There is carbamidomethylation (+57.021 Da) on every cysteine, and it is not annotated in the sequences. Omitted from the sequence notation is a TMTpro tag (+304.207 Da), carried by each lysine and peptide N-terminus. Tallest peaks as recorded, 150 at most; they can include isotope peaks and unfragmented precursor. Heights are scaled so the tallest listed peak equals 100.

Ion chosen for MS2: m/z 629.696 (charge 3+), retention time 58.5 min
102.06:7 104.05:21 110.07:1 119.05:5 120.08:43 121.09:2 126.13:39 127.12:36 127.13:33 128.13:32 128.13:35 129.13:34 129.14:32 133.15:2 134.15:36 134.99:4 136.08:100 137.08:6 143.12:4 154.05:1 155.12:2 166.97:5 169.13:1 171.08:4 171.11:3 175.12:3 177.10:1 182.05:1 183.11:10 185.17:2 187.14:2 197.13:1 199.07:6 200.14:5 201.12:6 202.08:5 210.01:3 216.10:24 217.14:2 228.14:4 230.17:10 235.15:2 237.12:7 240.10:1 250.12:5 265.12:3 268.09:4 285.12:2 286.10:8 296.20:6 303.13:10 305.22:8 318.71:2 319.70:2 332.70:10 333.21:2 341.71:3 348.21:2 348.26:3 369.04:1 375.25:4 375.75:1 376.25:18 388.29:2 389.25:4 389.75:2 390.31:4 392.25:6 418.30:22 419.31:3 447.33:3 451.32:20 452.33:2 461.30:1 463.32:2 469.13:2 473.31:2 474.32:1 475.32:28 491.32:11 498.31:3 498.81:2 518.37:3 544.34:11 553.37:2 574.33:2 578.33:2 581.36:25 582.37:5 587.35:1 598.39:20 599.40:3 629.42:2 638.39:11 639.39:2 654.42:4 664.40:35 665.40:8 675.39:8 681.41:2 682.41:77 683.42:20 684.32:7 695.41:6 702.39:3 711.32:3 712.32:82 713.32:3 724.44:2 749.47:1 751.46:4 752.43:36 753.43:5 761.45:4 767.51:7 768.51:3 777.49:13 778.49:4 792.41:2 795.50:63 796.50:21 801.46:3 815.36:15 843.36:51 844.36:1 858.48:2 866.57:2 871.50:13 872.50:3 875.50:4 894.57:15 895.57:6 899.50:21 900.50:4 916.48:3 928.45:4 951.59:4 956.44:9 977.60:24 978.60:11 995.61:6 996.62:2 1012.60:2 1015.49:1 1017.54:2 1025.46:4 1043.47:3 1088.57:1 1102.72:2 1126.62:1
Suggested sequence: SVFGGFINYFK (secure)
Modifications: only the fixed ones; Explained intensity: 42%; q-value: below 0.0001; Protein: Synaptosomal-associated protein 29 (Snap29, Q9ERB0); Protein positions: 114-124; Measured neutral mass: 1886.066 Da; Order taken from the database: none
Fragment annotation: 120.08 [imm F], 121.09 [imm F isotope], 126.13 [reporter ion], 127.12 [reporter ion], 127.13 [reporter ion], 128.13 [reporter ion], 128.13 [reporter ion], 129.13 [reporter ion], 129.14 [reporter ion], 133.15 [reporter ion], 134.15 [reporter ion], 136.08 [imm Y], 137.08 [imm Y isotope], 305.22 [whole tag], 392.25 [b1], 451.32 [y1], 463.32 [a2], 473.31 [b2-H2O], 491.32 [b2], 581.36 [y2-NH3], 582.37 [y2-NH3 isotope], 598.39 [y2], 599.40 [y2 isotope], 638.39 [b3], 639.39 [b3 isotope], 695.41 [b4], 724.44 [a5], 752.43 [b5], 753.43 [b5 isotope], 761.45 [y3], 858.48 [y4-NH3], 871.50 [a6], 872.50 [a6 isotope], 875.50 [y4], 899.50 [b6], 900.50 [b6 isotope], 1126.62 [b8]

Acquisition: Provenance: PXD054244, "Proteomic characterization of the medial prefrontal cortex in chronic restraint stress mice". The sample analysed here came from Mus musculus. Experimental condition: material: medial prefrontal cortex. The proteins were cleaved with trypsin. Instrument of acquisition: Orbitrap Fusion Lumos.